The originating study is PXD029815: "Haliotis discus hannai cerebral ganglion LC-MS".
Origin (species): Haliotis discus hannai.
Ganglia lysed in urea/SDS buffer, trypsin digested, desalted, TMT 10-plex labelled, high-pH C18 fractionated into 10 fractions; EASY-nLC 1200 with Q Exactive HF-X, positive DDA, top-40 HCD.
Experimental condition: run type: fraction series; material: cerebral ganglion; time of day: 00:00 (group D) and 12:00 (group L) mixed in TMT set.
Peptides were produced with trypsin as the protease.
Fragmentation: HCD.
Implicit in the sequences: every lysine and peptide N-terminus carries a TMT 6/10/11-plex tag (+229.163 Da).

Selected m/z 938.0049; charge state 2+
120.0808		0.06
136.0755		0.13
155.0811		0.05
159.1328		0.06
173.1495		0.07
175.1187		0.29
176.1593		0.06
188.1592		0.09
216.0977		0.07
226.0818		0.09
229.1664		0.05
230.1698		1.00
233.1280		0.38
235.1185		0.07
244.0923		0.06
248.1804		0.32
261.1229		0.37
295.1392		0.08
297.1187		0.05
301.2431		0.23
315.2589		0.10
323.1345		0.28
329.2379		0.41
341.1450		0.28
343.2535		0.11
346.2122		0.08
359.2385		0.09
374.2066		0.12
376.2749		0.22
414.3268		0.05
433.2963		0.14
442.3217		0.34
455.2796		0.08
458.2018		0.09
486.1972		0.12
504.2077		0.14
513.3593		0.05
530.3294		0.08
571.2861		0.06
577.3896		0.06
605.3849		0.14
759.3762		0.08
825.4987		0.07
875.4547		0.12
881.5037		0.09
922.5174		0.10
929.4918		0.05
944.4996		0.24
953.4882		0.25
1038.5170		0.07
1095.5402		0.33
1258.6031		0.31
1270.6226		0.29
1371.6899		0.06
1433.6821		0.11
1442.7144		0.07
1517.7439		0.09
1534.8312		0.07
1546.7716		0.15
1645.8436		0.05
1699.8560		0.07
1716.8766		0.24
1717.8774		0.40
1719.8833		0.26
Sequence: VLYPNDNVFEGK with a sodium ion in place of a proton (+21.982 Da); the site is not settled, probability 90%
Protein: Alpha-1,4 glucan phosphorylase (Pyg, A0A4P2VS78); Residues: 280-291; Measured neutral mass: 1873.995 Da
Interpreted peaks: 230.1698 intact tag, 329.2379 b1, 442.3217 b2, 1270.6226 y9, 953.4882 b6, 301.2431 a1, 376.2749 y1, 1546.7716 y11, 605.3849 b3, 433.2963 y2, 136.0755 immonium Y, 374.2066 int. LYP, 1433.6821 y10, 922.5174 y6, 1442.7144 b10, 577.3896 a3, 120.0808 immonium F, 929.4918 precursor-NH3(2+), 414.3268 a2